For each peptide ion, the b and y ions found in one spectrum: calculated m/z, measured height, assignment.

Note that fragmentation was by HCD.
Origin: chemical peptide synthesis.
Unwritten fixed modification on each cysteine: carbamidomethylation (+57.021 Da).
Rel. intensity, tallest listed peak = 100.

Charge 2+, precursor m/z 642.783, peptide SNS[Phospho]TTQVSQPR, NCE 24
175.119	2	y1
202.082	22	b2
272.172	72	y2
369.081	6	b3
400.230	23	y3
487.262	100	y4
571.176	4	b5
586.331	58	y5
599.267	3	y10^2
699.234	9	b6
714.389	38	y6
798.303	16	b7
815.437	42	y7
885.335	5	b8
916.485	20	y8
1013.394	9	b9
1083.483	16	y9

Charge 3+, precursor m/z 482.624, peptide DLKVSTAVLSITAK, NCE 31
147.113	24	y1
218.150	19	y2
229.118	4	b2
272.160	2	b5^2
316.703	9	y6^2
319.198	29	y3
357.213	3	b3
432.282	19	y4
456.282	8	b4
519.314	97	y5
632.398	100	y6
644.361	11	b6
715.398	60	b7
731.466	29	y7
802.503	3	y8
814.467	21	b8

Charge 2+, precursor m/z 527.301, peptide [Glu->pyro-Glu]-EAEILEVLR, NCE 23
175.119	13	y1
183.076	5	b2
288.203	22	y2
312.119	20	b3
371.745	7	y6^2
387.271	34	y3
425.203	60	b4
516.314	76	y4
538.287	17	b5
629.398	100	y5
667.330	11	b6
742.482	10	y6
766.398	6	b7